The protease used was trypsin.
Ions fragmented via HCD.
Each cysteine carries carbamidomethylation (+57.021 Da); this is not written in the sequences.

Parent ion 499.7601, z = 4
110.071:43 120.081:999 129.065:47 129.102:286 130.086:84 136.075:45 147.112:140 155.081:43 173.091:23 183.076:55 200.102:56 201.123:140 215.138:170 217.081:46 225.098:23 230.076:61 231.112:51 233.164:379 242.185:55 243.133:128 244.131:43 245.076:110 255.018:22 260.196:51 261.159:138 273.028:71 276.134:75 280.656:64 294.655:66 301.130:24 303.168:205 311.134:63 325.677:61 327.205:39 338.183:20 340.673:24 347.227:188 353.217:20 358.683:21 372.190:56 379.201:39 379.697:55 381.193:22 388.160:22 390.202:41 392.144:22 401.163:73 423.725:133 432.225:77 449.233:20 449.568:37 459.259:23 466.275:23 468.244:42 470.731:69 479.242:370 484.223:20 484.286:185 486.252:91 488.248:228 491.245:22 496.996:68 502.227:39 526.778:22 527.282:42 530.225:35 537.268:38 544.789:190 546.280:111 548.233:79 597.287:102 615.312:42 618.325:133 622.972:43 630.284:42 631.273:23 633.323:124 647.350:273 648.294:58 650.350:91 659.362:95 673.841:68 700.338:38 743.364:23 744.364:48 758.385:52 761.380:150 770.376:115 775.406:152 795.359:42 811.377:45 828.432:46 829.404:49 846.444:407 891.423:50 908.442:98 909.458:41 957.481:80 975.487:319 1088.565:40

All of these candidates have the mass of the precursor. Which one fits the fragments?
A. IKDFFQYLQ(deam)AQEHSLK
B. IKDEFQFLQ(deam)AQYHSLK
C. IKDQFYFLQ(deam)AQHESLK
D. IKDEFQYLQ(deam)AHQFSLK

IKDEFQFLQ(deam)AQYHSLK, labeled B. Per candidate, the matched b and y ions number 7 for A, 19 for B, 4 for C and 9 for D.

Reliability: firm, 99%
Peaks accounted for: 110.071 = imm H, 120.081 = imm F, 129.102 = y1-H2O+, 130.086 = y1-NH3+, 136.075 = imm Y, 147.112 = y1+, 200.102 = int. AQ, 201.123 = int. SL, 215.138 = int. LQ(deam)-CO, 217.081 = int. DE-CO, 225.098 = int. HS, 233.164 = int. FL-CO, 242.185 = b2+, 243.133 = int. LQ(deam), 245.076 = int. DE, 260.196 = y2+, 261.159 = int. FL, 276.134 = int. FQ, 301.130 = int. YH, 338.183 = int. HSL, 347.227 = y3+, 372.190 = b6-H2O++, 379.201 = y6-H2O++, 379.697 = y6-NH3++, 381.193 = b6++, 388.160 = int. YHS, 390.202 = int. FLQ(deam), 392.144 = int. DEF, 423.725 = y7++, 466.275 = y4-H2O+, 468.244 = b4-H2O+, 479.242 = y8-H2O++, 484.286 = y4+, 486.252 = b4+, 488.248 = y8++, 544.789 = y9++, 615.312 = b5-H2O+, 618.325 = y10++, 633.323 = b5+, 647.350 = y5+, 673.841 = y11-NH3++, 743.364 = b6-H2O+, 758.385 = y6-NH3+, 761.380 = b6+, 775.406 = y6+, 828.432 = y7-H2O+, 846.444 = y7+, 891.423 = b7-NH3+, 908.442 = b7+, 957.481 = y8-H2O+, 975.487 = y8+, 1088.565 = y9+